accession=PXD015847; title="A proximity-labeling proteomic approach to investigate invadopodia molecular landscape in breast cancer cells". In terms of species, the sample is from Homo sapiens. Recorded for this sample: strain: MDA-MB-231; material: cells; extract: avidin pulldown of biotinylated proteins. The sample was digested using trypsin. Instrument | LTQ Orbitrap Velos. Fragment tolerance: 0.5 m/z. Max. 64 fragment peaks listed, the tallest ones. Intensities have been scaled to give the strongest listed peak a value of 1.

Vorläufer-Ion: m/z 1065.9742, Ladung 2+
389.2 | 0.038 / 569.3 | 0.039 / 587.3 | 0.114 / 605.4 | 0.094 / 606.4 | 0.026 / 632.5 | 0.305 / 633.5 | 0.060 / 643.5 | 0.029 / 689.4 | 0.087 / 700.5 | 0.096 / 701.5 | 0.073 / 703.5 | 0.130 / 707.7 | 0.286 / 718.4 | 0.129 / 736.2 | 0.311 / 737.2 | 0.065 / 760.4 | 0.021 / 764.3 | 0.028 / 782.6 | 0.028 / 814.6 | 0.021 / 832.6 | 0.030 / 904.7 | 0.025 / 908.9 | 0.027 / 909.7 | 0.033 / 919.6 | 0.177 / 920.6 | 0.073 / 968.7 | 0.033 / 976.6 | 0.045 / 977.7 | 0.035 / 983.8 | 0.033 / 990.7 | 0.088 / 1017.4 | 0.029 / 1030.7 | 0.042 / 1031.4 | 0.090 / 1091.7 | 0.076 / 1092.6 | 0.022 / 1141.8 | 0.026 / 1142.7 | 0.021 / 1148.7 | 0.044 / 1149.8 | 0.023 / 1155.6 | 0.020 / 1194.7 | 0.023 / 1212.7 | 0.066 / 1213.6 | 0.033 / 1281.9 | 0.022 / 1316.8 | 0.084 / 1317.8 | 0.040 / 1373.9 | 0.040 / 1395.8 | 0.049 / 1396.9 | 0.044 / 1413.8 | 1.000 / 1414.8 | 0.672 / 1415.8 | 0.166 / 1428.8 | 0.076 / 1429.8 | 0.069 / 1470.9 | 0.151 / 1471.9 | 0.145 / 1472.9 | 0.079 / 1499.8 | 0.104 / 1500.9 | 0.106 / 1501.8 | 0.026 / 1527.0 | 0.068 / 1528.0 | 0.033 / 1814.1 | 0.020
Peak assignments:
* 632.5 = y6
* 703.5 = y7 +A
* 832.6 = y8 +E
* 919.6 = y9 +S
* 990.7 = y10 +A
* 1091.7 = y11 +T
* 1316.8 = y13 +PQ
* 1413.8 = y14 +P
* 707.7 = y14^2+
* 1527.0 = y15 +L
* 764.3 = y15^2+
* 389.2 = b3 +(cam)-SED
* 605.4 = b5 +SE
* 718.4 = b6 +L
* 1141.8 = b10
* 1212.7 = b11 +A
* 1428.8 = b13 +SE
* 1499.8 = b14 +A
* 814.6 = y8-H2O
* 1395.8 = y14-H2O
* 587.3 = b5-H2O
* 700.5 = b6-H2O
* 1194.7 = b11-H2O
* 606.4 = b5 isotope
* 633.5 = y6 isotope
* 920.6 = y9 isotope
* 1092.6 = y11 isotope
* 1142.7 = b10 isotope
* 1213.6 = b11 isotope
* 1317.8 = y13 isotope
* 1396.9 = y14-H2O isotope
* 1414.8 = y14 isotope
* 1429.8 = b13 isotope
* 1500.9 = b14 isotope
* 1528.0 = y15 isotope
Candidates, best first:
#1 (cam)-SEDSELPPQTASEAPSEGSR (confidence 0.25)
#2 SE(cam)DSELPPQTASEAPSEGSR (confidence 0.20)
#3 SED(cam)SELPPQTASEAPSEGSR (confidence 0.15)
#4 SEDSE(cam)LPPQTASEAPSEGSR (confidence 0.05)
Measured neutral mass: 2129.934 Da